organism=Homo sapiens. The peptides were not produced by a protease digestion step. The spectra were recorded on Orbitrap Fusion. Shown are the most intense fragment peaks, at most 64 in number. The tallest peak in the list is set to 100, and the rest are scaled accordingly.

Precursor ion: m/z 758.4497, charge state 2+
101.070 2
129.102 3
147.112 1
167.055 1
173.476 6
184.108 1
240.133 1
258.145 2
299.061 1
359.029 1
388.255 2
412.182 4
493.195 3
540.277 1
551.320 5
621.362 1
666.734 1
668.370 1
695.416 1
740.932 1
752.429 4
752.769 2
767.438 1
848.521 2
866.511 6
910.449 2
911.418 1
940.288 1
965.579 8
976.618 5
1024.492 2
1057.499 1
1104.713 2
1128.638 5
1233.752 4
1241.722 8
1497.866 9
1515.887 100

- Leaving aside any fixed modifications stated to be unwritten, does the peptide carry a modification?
  None.

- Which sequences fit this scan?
  - GPQEKKVVVYLQK - 0.99

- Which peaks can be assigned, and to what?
  1515.887 (precursor) | 965.579 (b9) | 1241.722 (b11) | 866.511 (b8) | 976.618 (y8) | 1128.638 (b10) | 551.320 (y4) | 412.182 (b4) | 1233.752 (y10) | 129.102 (y1-18) | 1104.713 (y9) | 258.145 (y2-17) | 848.521 (y7) | 388.255 (y3) | 101.070 (imm. Q) | 621.362 (b11^2+) | 668.370 (b6) | 767.438 (b7) | 540.277 (b5) | 147.112 (y1)